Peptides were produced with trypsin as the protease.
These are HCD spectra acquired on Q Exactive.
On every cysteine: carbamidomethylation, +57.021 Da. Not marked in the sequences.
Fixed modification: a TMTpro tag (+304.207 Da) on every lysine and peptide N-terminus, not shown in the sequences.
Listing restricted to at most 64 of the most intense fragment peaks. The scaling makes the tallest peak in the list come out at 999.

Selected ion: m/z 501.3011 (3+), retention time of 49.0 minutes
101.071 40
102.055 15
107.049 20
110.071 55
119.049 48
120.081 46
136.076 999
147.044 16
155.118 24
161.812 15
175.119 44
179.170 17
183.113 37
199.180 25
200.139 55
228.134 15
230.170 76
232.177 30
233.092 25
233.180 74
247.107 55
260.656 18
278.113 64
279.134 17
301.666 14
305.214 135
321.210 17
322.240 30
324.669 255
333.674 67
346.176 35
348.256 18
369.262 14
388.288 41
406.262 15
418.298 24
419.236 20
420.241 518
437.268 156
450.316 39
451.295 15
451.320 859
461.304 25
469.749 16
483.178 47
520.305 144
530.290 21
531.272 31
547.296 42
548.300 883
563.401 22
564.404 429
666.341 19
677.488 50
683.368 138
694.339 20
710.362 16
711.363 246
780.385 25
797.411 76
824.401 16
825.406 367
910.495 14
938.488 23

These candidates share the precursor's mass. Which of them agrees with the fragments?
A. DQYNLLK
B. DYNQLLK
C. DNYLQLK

A fits best. The number of matched b and y ions is 8 for A, 6 for B and 4 for C.

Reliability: secure, 99%
Ion assignments: {"imm(Q)": 101.071, "imm(Y)": 136.076, "int. NL-CO": 200.139, "int. NL": 228.134, "int. YN": 278.113, "cleaved tag": 305.214, "b1+": 420.241, "y1+": 451.320, "a2+": 520.305, "b2-H2O+": 530.290, "b2-NH3+": 531.272, "b2+": 548.300, "y2+": 564.404, "y3+": 677.488, "a3+": 683.368, "b3-NH3+": 694.339, "b3+": 711.363, "a4+": 797.411, "b4+": 825.406, "a5+": 910.495, "b5+": 938.488}